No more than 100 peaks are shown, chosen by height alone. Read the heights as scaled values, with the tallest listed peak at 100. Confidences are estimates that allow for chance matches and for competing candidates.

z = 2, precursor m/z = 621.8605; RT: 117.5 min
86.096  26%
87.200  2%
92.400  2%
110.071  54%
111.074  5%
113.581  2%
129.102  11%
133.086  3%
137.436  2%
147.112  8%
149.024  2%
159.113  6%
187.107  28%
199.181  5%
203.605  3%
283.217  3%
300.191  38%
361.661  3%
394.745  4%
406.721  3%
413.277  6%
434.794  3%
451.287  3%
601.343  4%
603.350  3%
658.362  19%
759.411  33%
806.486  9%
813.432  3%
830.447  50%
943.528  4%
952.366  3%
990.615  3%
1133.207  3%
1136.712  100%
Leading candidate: SVIIATGGSPK(cam)R
Confidence: likely, 70%
Close rivals: other [long shot, 30%]
Observed mass: 1241.706 Da
Peaks accounted for: 830.45 y8 | 300.19 b3 | 759.41 y7 | 187.11 b2 | 86.10 Imm-L/I | 658.36 y6 | 159.11 a2 | 413.28 b4 | 943.53 y9 | 601.34 y5 | 406.72 y8-H2O²⁺

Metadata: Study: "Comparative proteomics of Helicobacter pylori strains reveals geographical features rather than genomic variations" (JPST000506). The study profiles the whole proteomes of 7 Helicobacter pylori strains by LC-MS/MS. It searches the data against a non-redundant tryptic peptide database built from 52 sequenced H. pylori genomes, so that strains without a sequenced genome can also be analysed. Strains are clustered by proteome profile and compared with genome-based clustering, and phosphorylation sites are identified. Sample details: organism: Helicobacter pylori. Enzyme used for proteolysis: trypsin.